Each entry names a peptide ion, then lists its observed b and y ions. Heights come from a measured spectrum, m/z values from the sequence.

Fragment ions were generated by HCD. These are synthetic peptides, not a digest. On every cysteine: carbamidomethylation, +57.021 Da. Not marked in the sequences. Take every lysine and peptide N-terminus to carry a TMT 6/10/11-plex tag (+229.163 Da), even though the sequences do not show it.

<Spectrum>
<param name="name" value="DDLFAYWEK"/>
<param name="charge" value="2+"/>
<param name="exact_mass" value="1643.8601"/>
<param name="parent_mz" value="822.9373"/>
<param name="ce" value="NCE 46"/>
<data>
<pt mass_to_charge="345.1971" i="21" ion="b1"/>
<pt mass_to_charge="376.2757" i="15" ion="y1"/>
<pt mass_to_charge="460.2241" i="100" ion="b2"/>
<pt mass_to_charge="505.3183" i="8" ion="y2"/>
<pt mass_to_charge="573.3082" i="32" ion="b3"/>
<pt mass_to_charge="691.3976" i="5" ion="y3"/>
<pt mass_to_charge="720.3766" i="28" ion="b4"/>
<pt mass_to_charge="791.4137" i="15" ion="b5"/>
<pt mass_to_charge="854.4610" i="2" ion="y4"/>
<pt mass_to_charge="925.4981" i="1" ion="y5"/>
<pt mass_to_charge="954.4770" i="2" ion="b6"/>
</data>
</Spectrum>

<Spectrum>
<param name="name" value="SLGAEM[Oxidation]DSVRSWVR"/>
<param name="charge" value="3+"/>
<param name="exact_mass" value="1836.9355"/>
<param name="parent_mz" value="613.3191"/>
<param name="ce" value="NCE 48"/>
<data>
<pt mass_to_charge="175.1190" i="100" ion="y1"/>
<pt mass_to_charge="274.1530" i="1" ion="y4²⁺"/>
<pt mass_to_charge="274.1874" i="9" ion="y2"/>
<pt mass_to_charge="317.2022" i="33" ion="b1"/>
<pt mass_to_charge="352.2036" i="2" ion="y5²⁺"/>
<pt mass_to_charge="401.7378" i="9" ion="y6²⁺"/>
<pt mass_to_charge="430.2863" i="16" ion="b2"/>
<pt mass_to_charge="445.2538" i="29" ion="y7²⁺"/>
<pt mass_to_charge="460.2667" i="10" ion="y3"/>
<pt mass_to_charge="487.3078" i="51" ion="b3"/>
<pt mass_to_charge="502.7672" i="3" ion="y8²⁺"/>
<pt mass_to_charge="547.2987" i="24" ion="y4"/>
<pt mass_to_charge="558.3448" i="35" ion="b4"/>
<pt mass_to_charge="687.3875" i="24" ion="b5"/>
</data>
</Spectrum>

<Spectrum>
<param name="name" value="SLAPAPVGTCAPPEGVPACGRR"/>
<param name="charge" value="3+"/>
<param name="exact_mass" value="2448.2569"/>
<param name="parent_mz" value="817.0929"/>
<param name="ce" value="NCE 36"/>
<data>
<pt mass_to_charge="175.1190" i="29" ion="y1"/>
<pt mass_to_charge="317.2022" i="15" ion="b1"/>
<pt mass_to_charge="358.6847" i="15" ion="y6²⁺"/>
<pt mass_to_charge="388.2415" i="3" ion="y3"/>
<pt mass_to_charge="430.2863" i="24" ion="b2"/>
<pt mass_to_charge="436.7296" i="25" ion="y8²⁺"/>
<pt mass_to_charge="501.3234" i="55" ion="b3"/>
<pt mass_to_charge="549.7773" i="10" ion="y10²⁺"/>
<pt mass_to_charge="598.3036" i="45" ion="y11²⁺"/>
<pt mass_to_charge="633.8222" i="9" ion="y12²⁺"/>
<pt mass_to_charge="669.4133" i="100" ion="b5"/>
<pt mass_to_charge="713.8375" i="5" ion="y13²⁺"/>
<pt mass_to_charge="716.3621" i="21" ion="y6"/>
<pt mass_to_charge="815.4305" i="4" ion="y7"/>
<pt mass_to_charge="865.5345" i="24" ion="b7"/>
<pt mass_to_charge="872.4519" i="10" ion="y8"/>
<pt mass_to_charge="890.9327" i="13" ion="y17²⁺"/>
<pt mass_to_charge="922.5559" i="9" ion="b8"/>
<pt mass_to_charge="926.4512" i="6" ion="y18²⁺"/>
<pt mass_to_charge="974.9777" i="37" ion="y19²⁺"/>
<pt mass_to_charge="1001.4945" i="7" ion="y9"/>
<pt mass_to_charge="1010.4962" i="18" ion="y20²⁺"/>
<pt mass_to_charge="1023.6036" i="11" ion="b9"/>
<pt mass_to_charge="1067.0382" i="12" ion="y21²⁺"/>
<pt mass_to_charge="1098.5472" i="13" ion="y10"/>
<pt mass_to_charge="1138.0798" i="17" ion="b21²⁺"/>
<pt mass_to_charge="1183.6343" i="15" ion="b10"/>
<pt mass_to_charge="1195.6001" i="25" ion="y11"/>
<pt mass_to_charge="1254.6714" i="22" ion="b11"/>
<pt mass_to_charge="1266.6372" i="4" ion="y12"/>
</data>
</Spectrum>

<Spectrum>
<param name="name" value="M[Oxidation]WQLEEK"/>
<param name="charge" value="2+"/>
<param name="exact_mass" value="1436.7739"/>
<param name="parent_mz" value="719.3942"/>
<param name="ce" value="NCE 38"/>
<data>
<pt mass_to_charge="376.2757" i="100" ion="y1"/>
<pt mass_to_charge="377.2056" i="40" ion="b1"/>
<pt mass_to_charge="505.3183" i="80" ion="y2"/>
<pt mass_to_charge="634.3609" i="60" ion="y3"/>
<pt mass_to_charge="691.3435" i="10" ion="b3"/>
<pt mass_to_charge="747.4450" i="70" ion="y4"/>
<pt mass_to_charge="875.5035" i="30" ion="y5"/>
<pt mass_to_charge="1061.5829" i="50" ion="y6"/>
</data>
</Spectrum>

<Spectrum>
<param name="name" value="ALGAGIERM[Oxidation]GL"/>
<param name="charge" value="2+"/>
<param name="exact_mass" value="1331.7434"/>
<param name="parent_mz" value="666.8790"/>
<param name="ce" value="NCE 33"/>
<data>
<pt mass_to_charge="301.2073" i="100" ion="b1"/>
<pt mass_to_charge="336.1588" i="14" ion="y3"/>
<pt mass_to_charge="414.2914" i="57" ion="b2"/>
<pt mass_to_charge="471.3128" i="29" ion="b3"/>
<pt mass_to_charge="492.2599" i="29" ion="y4"/>
<pt mass_to_charge="499.3032" i="71" ion="b8²⁺"/>
<pt mass_to_charge="542.3500" i="29" ion="b4"/>
<pt mass_to_charge="599.3714" i="43" ion="b5"/>
<pt mass_to_charge="712.4555" i="57" ion="b6"/>
<pt mass_to_charge="841.4981" i="43" ion="b7"/>
<pt mass_to_charge="919.4666" i="29" ion="y9"/>
<pt mass_to_charge="1032.5507" i="14" ion="y10"/>
</data>
</Spectrum>

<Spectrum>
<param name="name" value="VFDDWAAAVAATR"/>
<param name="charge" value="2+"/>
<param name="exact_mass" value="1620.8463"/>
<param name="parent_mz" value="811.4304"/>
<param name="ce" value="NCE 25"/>
<data>
<pt mass_to_charge="175.1190" i="28" ion="y1"/>
<pt mass_to_charge="276.1666" i="4" ion="y2"/>
<pt mass_to_charge="329.2386" i="93" ion="b1"/>
<pt mass_to_charge="347.2037" i="6" ion="y3"/>
<pt mass_to_charge="418.2408" i="13" ion="y4"/>
<pt mass_to_charge="476.3070" i="21" ion="b2"/>
<pt mass_to_charge="517.3093" i="6" ion="y5"/>
<pt mass_to_charge="588.3464" i="8" ion="y6"/>
<pt mass_to_charge="591.3340" i="100" ion="b3"/>
<pt mass_to_charge="659.3835" i="11" ion="y7"/>
<pt mass_to_charge="706.3609" i="98" ion="b4"/>
<pt mass_to_charge="730.4206" i="12" ion="y8"/>
<pt mass_to_charge="916.4999" i="47" ion="y9"/>
<pt mass_to_charge="963.4774" i="5" ion="b6"/>
<pt mass_to_charge="1031.5269" i="31" ion="y10"/>
<pt mass_to_charge="1034.5144" i="4" ion="b7"/>
<pt mass_to_charge="1105.5516" i="5" ion="b8"/>
<pt mass_to_charge="1146.5538" i="3" ion="y11"/>
<pt mass_to_charge="1204.6200" i="3" ion="b9"/>
</data>
</Spectrum>